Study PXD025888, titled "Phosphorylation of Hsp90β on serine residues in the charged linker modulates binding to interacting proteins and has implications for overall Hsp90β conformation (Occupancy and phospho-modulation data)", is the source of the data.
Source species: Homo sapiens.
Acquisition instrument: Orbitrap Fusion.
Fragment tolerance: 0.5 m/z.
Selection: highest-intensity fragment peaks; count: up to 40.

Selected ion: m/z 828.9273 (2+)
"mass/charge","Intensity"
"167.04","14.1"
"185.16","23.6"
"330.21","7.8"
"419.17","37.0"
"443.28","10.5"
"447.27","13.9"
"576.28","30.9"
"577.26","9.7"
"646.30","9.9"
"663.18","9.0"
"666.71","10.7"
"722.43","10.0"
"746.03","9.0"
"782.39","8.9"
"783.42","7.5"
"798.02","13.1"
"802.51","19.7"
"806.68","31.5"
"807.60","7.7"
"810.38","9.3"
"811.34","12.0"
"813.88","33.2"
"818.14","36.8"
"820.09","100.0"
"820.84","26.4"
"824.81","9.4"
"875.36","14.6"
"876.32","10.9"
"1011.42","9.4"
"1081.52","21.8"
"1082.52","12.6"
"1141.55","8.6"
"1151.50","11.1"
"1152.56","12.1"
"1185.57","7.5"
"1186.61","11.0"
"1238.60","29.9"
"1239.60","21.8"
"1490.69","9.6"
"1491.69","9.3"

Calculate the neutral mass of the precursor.
1655.840 Da. Working: subtract the proton mass 1.00728 from the m/z, then multiply by 2.

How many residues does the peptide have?
The peptide has 13 residues.

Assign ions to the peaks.
y1 +R[Label:13C(6)15N(4)] = 185.16 | y3 +VY = 447.27 | y4 +E = 576.28 | y7 +PSD = 875.36 | y8 +K[Label:13C(6)15N(2)] = 1011.42 | y10 +NI = 1238.60 | y12 +HD = 1490.69 | y12++ = 746.03 | b3 +R[Label:13C(6)15N(4)]HD = 419.17 | b5 +NI = 646.30 | b6 +K[Label:13C(6)15N(2)] = 782.39 | b9 +PSD = 1081.52 | y1-H2O = 167.04 | y2-H2O = 330.21 | parent-H2O++ = 820.09 | parent-NH3++ = 820.84 | y4 M+1 = 577.26 | b9 M+1 = 1082.52 | y10 M+1 = 1239.60 | y12 M+1 = 1491.69

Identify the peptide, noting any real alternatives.
  R[Label:13C(6)15N(4)]HDNIK[Label:13C(6)15N(2)]PSDEVYR[Label:13C(6)15N(4)] (99%)

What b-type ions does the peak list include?
b3, b5, b6 and b9.

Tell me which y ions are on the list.
y1, y3, y4, y7, y8, y10 and y12.

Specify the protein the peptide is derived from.
Pre-mRNA-processing factor 39 (PRPF39, Q86UA1), residues 141 to 153.